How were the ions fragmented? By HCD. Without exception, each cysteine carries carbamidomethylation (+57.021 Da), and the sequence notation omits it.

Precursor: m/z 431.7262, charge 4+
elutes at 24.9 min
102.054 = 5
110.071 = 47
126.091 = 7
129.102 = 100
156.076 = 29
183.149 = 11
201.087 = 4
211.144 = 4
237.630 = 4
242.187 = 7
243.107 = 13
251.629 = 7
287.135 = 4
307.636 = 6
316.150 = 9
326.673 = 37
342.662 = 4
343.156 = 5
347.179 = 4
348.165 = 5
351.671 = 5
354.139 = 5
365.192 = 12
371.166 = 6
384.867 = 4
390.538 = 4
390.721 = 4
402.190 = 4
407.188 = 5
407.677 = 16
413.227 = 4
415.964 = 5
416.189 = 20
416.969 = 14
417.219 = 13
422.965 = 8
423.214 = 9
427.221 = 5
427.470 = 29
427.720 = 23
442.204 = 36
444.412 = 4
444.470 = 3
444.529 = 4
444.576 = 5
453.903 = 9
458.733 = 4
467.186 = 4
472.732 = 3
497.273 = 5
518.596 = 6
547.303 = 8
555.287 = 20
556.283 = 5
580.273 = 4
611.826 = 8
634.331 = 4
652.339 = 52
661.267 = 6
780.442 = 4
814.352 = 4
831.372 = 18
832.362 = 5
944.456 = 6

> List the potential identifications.
(+42.01)-KGHHEAEIKPLAQSH - 0.99

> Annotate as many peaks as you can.
156.076 [y(1)+ +H], 243.107 [y(2)+ +S], 371.166 [y(3)+ +Q], 442.204 [y(4)+ +A], 555.287 [y(5)+ +L], 652.339 [y(6)+ +P], 326.673 [y(6)++], 780.442 [y(7)+ +K], 390.721 [y(7)++], 547.303 [y(10)++ +AEI], 611.826 [y(11)++ +E], 453.903 [y(12)+++ +H], 518.596 [y(14)+++ +GH], 365.192 [b(3)+ +(+42.01)-KGH], 251.629 [b(4)++ +H], 316.150 [b(5)++ +E], 351.671 [b(6)++ +A], 831.372 [b(7)+ +E], 416.189 [b(7)++], 944.456 [b(8)+ +I], 472.732 [b(8)++], 390.538 [b(10)+++ +KP], 354.139 [y(3)-NH3+], 634.331 [y(6)-H2O+], 347.179 [b(3)-H2O+], 348.165 [b(3)-NH3+], 307.636 [b(5)-NH3++], 342.662 [b(6)-H2O++], 343.156 [b(6)-NH3++], 814.352 [b(7)-NH3+], 407.188 [b(7)-H2O++], 407.677 [b(7)-NH3++], 427.221 [p-H2O++++], 427.470 [p-NH3++++], 183.149 [PL-CO internal], 201.087 [EA internal], 211.144 [PL internal], 242.187 [IK internal], 287.135 [AQS internal], 467.186 [HEAE internal], 497.273 [PLAQS internal], 102.054 [immonium E], 110.071 [immonium H], 427.720 [p-NH3++++ 13C]

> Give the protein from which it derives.
Myoglobin (MB, P02144), residues 80 to 94.